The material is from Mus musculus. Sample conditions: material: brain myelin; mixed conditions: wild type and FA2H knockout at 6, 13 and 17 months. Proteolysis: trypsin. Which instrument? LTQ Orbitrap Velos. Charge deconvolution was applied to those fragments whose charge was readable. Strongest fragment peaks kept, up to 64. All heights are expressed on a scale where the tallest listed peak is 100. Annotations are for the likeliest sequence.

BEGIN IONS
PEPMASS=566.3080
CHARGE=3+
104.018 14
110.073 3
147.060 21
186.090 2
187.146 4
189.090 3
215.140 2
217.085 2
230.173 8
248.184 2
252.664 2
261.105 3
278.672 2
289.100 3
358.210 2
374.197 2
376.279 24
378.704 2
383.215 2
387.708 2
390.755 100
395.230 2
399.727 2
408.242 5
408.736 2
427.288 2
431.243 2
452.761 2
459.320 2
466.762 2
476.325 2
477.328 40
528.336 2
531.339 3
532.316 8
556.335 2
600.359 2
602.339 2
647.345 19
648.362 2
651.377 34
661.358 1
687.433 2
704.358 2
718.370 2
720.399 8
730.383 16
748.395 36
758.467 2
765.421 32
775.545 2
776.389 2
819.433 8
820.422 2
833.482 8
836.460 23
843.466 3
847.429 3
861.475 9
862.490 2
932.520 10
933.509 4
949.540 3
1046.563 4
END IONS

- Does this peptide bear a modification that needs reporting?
  Yes, the peptide is modified: propionamide on C1, a TMT 6/10/11-plex tag on K2, propionamide on C8 and a TMT 6/10/11-plex tag on K10.

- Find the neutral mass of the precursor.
  It is 1695.902 Da, since (m/z − 1.00728) × 3 gives that value.

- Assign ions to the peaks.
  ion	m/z
a1	147.060
AN internal	186.090
TL-28 internal	187.146
DT-28 internal	189.090
TL internal	215.140
DT internal	217.085
tag ion	230.173
NC(+71.04)-28 internal	261.105
NC(+71.04) internal	289.100
y1	376.279
y4(2+)	383.215
b5(2+)	431.243
y2-18	459.320
b6(2+)	466.762
y2	477.328
b2	532.316
b3	647.345
y3	651.377
K(+229.16)DTL internal	687.433
a4	720.399
b4-18	730.383
b4	748.395
y4	765.421
y5-17	819.433
a5	833.482
y5	836.460
b5-18	843.466
b5	861.475
b6	932.520
y6	949.540
b7	1046.563

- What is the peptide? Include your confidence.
  C(+71.04)K(+229.16)DTLANC(+71.04)TK(+229.16) (confident, 99%)

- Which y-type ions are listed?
  y1, y2, y3, y4, y5 and y6.

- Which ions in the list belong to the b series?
  b2, b3, b4, b5, b6 and b7.

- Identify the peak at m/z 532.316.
  The ion observed at m/z 532.316 is b2. It represents the first 2 residues (CK), charge 1+.